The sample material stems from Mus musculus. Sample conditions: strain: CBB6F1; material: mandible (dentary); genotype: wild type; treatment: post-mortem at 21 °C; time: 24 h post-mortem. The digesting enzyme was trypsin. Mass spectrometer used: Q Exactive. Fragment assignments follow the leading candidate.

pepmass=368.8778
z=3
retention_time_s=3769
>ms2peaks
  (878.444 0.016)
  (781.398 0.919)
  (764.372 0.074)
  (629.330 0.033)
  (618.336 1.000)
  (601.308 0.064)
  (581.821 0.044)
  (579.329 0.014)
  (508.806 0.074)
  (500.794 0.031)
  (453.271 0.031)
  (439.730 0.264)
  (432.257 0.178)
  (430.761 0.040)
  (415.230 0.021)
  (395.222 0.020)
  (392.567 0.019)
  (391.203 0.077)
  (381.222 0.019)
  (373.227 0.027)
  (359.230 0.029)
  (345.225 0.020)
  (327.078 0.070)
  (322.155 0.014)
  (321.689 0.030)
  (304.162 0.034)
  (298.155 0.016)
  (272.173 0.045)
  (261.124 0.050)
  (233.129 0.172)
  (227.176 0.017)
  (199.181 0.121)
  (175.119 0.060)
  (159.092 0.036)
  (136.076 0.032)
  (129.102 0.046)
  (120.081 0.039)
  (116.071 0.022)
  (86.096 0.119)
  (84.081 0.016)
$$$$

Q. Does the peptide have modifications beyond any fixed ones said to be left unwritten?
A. No, none.

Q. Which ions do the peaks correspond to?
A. 175.119 y1 | 304.162 y2 | 432.257 y3 | 618.336 y4 | 781.398 y5 | 391.203 y5^2+ | 878.444 y6 | 439.730 y6^2+ | 227.176 b2 | 415.230 y3-17 | 601.308 y4-17 | 764.372 y5-17 | 199.181 a2 | 233.129 internal PY-28 | 261.124 internal PY | 84.081 immonium K-17 | 86.096 immonium L/I | 136.076 immonium Y | 159.092 immonium W

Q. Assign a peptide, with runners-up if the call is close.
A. LLPYWKER (confidence 0.99)

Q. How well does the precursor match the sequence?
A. Calc. m/z 368.8782, error -1.1 ppm.